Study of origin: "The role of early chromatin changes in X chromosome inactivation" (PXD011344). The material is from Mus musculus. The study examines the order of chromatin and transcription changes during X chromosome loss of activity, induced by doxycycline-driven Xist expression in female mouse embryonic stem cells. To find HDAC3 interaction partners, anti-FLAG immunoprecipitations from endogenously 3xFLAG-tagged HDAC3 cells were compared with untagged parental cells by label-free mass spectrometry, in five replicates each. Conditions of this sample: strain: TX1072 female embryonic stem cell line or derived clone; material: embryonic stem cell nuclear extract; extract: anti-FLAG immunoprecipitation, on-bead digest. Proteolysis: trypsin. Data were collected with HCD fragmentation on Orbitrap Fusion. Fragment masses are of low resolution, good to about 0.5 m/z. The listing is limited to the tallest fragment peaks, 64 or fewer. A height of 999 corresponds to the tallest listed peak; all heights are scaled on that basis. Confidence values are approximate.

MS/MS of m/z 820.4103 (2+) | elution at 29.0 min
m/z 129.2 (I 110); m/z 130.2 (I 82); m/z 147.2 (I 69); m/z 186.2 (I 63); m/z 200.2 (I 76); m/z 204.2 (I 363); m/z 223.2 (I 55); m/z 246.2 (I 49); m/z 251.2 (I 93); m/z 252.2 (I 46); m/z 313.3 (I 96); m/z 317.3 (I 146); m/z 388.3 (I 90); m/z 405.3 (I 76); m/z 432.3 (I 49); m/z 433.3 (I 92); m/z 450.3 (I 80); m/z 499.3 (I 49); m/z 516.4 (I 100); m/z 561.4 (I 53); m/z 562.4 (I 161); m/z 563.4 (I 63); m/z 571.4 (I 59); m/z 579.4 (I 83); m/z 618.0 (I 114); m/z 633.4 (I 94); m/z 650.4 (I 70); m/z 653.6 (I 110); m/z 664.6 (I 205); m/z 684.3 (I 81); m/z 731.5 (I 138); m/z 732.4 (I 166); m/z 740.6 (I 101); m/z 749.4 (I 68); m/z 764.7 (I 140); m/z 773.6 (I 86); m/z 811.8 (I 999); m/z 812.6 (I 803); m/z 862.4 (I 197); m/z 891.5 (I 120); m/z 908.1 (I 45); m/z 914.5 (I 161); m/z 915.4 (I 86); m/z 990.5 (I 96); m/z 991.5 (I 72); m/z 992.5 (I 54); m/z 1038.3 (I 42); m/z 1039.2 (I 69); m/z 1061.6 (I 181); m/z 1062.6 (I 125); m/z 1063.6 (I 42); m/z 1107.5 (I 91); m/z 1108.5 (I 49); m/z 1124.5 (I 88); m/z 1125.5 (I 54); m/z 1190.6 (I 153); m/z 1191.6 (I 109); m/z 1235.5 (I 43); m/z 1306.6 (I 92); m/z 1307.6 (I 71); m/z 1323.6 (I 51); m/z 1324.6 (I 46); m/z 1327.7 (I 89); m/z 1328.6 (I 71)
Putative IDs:
1. QALHEAVEMDQAIGK - near certain, 99%
Formula: C69H114N20O24S
Bonds covered: 11 of 14
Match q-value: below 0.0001
Interpreted peaks:
m/z 129.2 (I 110) (y1-H2O); m/z 130.2 (I 82) (?); m/z 147.2 (I 69) (y1); m/z 186.2 (I 63) (y2-H2O); m/z 200.2 (I 76) (b2); m/z 204.2 (I 363) (y2); m/z 223.2 (I 55) (?); m/z 246.2 (I 49) (?); m/z 251.2 (I 93) (?); m/z 252.2 (I 46) (?); m/z 313.3 (I 96) (b3); m/z 317.3 (I 146) (y3); m/z 388.3 (I 90) (y4); m/z 405.3 (I 76) (?); m/z 432.3 (I 49) (b4-H2O); m/z 433.3 (I 92) (b4-NH3); m/z 450.3 (I 80) (b4); m/z 499.3 (I 49) (y5-NH3); m/z 516.4 (I 100) (y5); m/z 561.4 (I 53) (b5-H2O); m/z 562.4 (I 161) (b5-NH3); m/z 563.4 (I 63) (b5-NH3 isotope); m/z 571.4 (I 59) (?); m/z 579.4 (I 83) (b5); m/z 618.0 (I 114) (?); m/z 633.4 (I 94) (b6-NH3); m/z 650.4 (I 70) (b6); m/z 653.6 (I 110) (?); m/z 664.6 (I 205) (y12++); m/z 684.3 (I 81) (?); m/z 731.5 (I 138) (b7-H2O); m/z 732.4 (I 166) (b7-NH3); m/z 740.6 (I 101) (?); m/z 749.4 (I 68) (b7); m/z 764.7 (I 140) (?); m/z 773.6 (I 86) (?); m/z 811.8 (I 999) (p-H2O++); m/z 812.6 (I 803) (?); m/z 862.4 (I 197) (?); m/z 891.5 (I 120) (y8); m/z 908.1 (I 45) (?); m/z 914.5 (I 161) (?); m/z 915.4 (I 86) (?); m/z 990.5 (I 96) (y9); m/z 991.5 (I 72) (?); m/z 992.5 (I 54) (?); m/z 1038.3 (I 42) (?); m/z 1039.2 (I 69) (?); m/z 1061.6 (I 181) (y10); m/z 1062.6 (I 125) (y10 isotope); m/z 1063.6 (I 42) (?); m/z 1107.5 (I 91) (b10-NH3); m/z 1108.5 (I 49) (b10-NH3 isotope); m/z 1124.5 (I 88) (b10); m/z 1125.5 (I 54) (b10 isotope); m/z 1190.6 (I 153) (y11); m/z 1191.6 (I 109) (y11 isotope); m/z 1235.5 (I 43) (b11-NH3); m/z 1306.6 (I 92) (b12-NH3); m/z 1307.6 (I 71) (b12-NH3 isotope); m/z 1323.6 (I 51) (b12); m/z 1324.6 (I 46) (b12 isotope); m/z 1327.7 (I 89) (y12); m/z 1328.6 (I 71) (y12 isotope)